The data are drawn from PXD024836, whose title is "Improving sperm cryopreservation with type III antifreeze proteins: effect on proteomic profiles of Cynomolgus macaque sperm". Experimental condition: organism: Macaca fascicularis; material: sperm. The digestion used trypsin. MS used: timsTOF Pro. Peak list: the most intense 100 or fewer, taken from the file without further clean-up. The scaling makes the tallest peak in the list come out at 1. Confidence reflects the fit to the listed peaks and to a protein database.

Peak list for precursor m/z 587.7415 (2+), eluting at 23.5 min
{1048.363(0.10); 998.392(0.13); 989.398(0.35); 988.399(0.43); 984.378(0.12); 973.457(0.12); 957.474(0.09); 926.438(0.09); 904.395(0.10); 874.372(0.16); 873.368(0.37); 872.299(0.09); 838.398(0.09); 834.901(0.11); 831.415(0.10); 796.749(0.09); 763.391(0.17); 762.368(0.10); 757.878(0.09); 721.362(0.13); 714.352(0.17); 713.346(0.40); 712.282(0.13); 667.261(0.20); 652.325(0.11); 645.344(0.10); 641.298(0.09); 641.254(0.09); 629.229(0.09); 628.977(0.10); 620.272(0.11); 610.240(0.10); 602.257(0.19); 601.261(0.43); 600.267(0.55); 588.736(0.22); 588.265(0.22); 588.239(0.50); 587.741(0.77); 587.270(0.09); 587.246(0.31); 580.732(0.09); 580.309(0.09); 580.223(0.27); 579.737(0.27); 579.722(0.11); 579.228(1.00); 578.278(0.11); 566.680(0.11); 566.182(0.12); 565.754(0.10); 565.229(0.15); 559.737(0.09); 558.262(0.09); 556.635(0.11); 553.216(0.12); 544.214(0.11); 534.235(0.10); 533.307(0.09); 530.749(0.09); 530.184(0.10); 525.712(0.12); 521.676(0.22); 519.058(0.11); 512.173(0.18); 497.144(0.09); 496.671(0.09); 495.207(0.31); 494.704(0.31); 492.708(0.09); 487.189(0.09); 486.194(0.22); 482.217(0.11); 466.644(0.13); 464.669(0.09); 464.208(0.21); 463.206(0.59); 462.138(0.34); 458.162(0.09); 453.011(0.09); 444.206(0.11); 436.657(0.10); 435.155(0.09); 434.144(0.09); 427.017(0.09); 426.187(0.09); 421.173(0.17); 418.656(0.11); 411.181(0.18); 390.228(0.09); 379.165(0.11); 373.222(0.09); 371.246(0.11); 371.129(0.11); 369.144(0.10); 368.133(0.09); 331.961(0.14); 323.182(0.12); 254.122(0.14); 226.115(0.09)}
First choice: WDC[Carbamidomethyl]LHC[Carbamidomethyl]QR
Assignment confidence: firm
Formula: C48H71N17O14S2
Theoretical neutral mass: 1173.4808 Da
Precursor error: -10.5 ppm
Share of listed intensity explained: 43%
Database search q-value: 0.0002
Annotated peaks:
* 434.144 = a3
* 436.657 = b6(2+)
* 462.138 = b3
* 463.206 = y3
* 464.208 = y3+i
* 486.194 = y7-17(2+)
* 494.704 = y7(2+)
* 495.207 = y7(2+)+i
* 579.228 = precursor-17(2+)
* 587.741 = precursor(2+)
* 588.239 = precursor(2+)+i
* 588.736 = precursor(2+)+2i
* 600.267 = y4
* 712.282 = b5
* 713.346 = y5
* 714.352 = y5+i
* 872.299 = b6
* 873.368 = y6
* 874.372 = y6+i
* 988.399 = y7
* 989.398 = y7+i